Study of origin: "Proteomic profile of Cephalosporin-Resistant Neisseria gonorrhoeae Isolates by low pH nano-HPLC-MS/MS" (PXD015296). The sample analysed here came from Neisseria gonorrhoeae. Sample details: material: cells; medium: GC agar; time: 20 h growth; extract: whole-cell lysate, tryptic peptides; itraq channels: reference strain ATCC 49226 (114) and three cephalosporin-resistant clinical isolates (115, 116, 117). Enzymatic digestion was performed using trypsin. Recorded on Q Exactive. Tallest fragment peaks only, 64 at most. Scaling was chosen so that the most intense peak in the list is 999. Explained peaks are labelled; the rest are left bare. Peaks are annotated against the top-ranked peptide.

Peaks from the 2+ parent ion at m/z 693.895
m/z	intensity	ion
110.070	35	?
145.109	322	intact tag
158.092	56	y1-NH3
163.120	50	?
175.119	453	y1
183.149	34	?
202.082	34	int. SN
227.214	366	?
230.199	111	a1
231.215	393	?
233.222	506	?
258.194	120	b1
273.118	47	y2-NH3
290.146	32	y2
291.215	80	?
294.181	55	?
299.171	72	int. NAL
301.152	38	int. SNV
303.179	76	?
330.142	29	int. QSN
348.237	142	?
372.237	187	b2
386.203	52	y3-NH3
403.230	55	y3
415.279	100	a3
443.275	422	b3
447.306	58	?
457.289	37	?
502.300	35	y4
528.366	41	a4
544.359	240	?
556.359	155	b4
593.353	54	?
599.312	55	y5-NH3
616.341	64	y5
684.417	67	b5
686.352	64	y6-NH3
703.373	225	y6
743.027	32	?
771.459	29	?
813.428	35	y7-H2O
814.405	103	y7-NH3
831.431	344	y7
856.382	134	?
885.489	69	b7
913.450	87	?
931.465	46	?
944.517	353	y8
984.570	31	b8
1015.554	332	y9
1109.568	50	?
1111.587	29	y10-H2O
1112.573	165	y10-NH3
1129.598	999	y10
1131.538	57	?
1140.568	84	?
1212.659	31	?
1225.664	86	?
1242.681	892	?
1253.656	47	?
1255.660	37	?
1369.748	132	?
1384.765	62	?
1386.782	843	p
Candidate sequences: {"[+144.1021]-INALQSNVLDR": "99%"}
PTMs: an iTRAQ 4-plex tag on the N-terminus
Formula: C56[13C]3H103N18[15N]O19
Intensity explained: 61%
Species: Neisseria gonorrhoeae